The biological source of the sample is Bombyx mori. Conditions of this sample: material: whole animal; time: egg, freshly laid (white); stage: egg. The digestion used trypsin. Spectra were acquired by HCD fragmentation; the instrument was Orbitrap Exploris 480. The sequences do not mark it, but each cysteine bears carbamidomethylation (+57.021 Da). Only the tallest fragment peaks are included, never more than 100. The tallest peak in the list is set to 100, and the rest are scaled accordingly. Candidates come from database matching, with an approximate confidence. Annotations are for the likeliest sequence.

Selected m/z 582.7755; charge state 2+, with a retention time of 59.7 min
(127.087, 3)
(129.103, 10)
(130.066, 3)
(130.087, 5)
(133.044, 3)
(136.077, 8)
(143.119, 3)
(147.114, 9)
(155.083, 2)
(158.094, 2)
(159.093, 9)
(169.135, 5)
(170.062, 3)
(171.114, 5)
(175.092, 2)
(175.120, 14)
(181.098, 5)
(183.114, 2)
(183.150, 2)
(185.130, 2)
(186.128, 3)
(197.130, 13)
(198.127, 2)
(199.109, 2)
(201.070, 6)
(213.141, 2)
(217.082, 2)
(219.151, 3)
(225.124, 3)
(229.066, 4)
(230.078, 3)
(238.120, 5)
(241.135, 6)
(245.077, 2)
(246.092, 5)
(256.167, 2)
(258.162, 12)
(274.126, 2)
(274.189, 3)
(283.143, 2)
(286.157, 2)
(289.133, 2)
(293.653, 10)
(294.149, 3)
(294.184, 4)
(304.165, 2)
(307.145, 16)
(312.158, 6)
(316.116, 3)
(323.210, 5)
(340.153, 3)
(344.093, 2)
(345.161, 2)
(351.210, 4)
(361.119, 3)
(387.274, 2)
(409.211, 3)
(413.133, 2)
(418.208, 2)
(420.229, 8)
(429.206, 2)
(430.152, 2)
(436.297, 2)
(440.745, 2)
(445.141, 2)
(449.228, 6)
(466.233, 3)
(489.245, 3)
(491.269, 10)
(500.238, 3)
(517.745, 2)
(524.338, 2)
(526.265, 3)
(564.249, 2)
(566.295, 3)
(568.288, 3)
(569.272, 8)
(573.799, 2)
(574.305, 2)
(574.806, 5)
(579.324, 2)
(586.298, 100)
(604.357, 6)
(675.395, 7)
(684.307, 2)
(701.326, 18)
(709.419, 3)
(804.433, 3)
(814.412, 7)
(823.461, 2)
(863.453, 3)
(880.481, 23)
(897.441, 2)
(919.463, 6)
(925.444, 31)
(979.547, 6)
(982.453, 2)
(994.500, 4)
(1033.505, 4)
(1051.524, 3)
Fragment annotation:
- 147.114: y1
- 307.145: y2
- 420.229: y3
- 491.269: y4
- 604.357: y5
- 675.395: y6
- 804.433: y7
- 919.463: y8
- 1033.505: y9
- 246.092: b2
- 361.119: b3
- 129.103: y1-H2O
- 130.087: y1-NH3
- 289.133: y2-H2O
- 229.066: b2-NH3
- 344.093: b3-NH3
- 133.044: immonium C(cam)
Possible sequences:
#1 MNDEALALCK [confident, 99%]
Error: +4.3 ppm
Explained intensity: 18%
Species: Bombyx mori
Residues the ladder does not order: none